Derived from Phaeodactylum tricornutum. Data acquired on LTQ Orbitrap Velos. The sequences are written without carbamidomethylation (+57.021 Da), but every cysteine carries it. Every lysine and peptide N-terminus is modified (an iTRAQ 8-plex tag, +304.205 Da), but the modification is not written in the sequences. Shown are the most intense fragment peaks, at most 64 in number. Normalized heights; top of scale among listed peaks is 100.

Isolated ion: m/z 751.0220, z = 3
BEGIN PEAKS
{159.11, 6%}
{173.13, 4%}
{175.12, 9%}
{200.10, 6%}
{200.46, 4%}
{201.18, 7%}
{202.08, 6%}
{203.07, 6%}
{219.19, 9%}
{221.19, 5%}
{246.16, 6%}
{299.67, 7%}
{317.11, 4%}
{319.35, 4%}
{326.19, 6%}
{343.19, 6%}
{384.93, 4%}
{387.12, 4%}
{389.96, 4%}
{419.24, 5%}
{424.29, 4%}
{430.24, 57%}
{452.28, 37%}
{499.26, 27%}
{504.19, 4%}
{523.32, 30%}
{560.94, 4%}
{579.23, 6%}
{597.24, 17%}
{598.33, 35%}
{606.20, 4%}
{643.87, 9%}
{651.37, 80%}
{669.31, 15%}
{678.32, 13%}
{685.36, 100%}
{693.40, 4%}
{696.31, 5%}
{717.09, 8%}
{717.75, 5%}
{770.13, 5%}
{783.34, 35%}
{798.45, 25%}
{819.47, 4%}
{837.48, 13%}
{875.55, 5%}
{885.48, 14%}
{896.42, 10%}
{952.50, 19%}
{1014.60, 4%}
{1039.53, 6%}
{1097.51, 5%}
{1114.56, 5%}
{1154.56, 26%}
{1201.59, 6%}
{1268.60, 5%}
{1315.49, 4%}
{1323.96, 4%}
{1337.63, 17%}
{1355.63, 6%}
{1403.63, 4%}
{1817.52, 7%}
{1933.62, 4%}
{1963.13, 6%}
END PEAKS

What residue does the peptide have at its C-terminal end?
It is arginine (R).

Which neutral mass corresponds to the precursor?
From (m/z − 1.00728) × 3 we get 2250.044 Da.

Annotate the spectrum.
m/z 175.12: y1
m/z 246.16: y2
m/z 430.24: y4
m/z 597.24: y5
m/z 696.31: y6
m/z 783.34: y7
m/z 896.42: y8
m/z 1097.51: y10
m/z 452.28: b1
m/z 523.32: b2
m/z 651.37: b3
m/z 837.48: b5
m/z 952.50: b6
m/z 1039.53: b7
m/z 1154.56: b8
m/z 1268.60: b9
m/z 1355.63: b10
m/z 499.26: y5-H3PO4
m/z 579.23: y5-H2O
m/z 598.33: y6-H3PO4
m/z 299.67: y6-H3PO4^2
m/z 685.36: y7-H3PO4
m/z 343.19: y7-H3PO4^2
m/z 798.45: y8-H3PO4
m/z 885.48: y9-H3PO4
m/z 1114.56: y11-H3PO4
m/z 1201.59: y12-H3PO4
m/z 1403.63: y14-H3PO4
m/z 819.47: b5-H2O
m/z 1337.63: b10-H2O
m/z 424.29: a1
m/z 200.10: internal AQ
m/z 202.08: internal NS
m/z 203.07: internal SD
m/z 317.11: internal SDN

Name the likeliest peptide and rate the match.
FAQVSDSDNSLSVS[+79.9663]PSAR - 0.98

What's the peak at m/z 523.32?
m/z 523.32 is labelled b2, which refers to the first 2 residues (FA), charge 1+.

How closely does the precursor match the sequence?
A theoretical m/z of 751.0230 puts the error at -1.4 ppm.

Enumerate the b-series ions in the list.
b1, b2, b3, b5, b6, b7, b8, b9 and b10.

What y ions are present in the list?
y1, y2, y4, y5, y6, y7, y8 and y10.